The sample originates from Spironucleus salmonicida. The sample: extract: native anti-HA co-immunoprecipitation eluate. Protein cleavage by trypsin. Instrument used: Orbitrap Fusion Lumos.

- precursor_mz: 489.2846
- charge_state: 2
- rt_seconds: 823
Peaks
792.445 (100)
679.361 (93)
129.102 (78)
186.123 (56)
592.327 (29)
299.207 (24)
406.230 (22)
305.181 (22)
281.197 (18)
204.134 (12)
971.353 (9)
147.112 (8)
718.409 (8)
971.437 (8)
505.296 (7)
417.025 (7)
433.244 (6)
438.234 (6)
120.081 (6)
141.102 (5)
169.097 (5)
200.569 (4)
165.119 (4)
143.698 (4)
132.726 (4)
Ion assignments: 147.11: y1 +K; 204.13: y2 +G; 305.18: y3 +T; 406.23: y4 +T; 505.30: y5 +V; 592.33: y6 +S; 679.36: y7 +S; 792.45: y8 +I; 186.12: b2 +GK; 299.21: b3 +I; 129.10: y1-H2O; 169.10: b2-NH3; 281.20: b3-H2O
Peptide: GKISSVTTGK (0.99)
Formula: C41H76N12O15 | Theoretical neutral mass: 976.5553 Da | Error: -0.7 ppm | Matched intensity: 87% | Backbone bonds with an ion: 8 of 9 | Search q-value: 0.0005 | Protein match: Protein kinase domain-containing protein (SS50377_18364, V6LC62) | Protein positions: 131-140 | Observed mass: 976.555 Da | Order taken from the database: G1-K2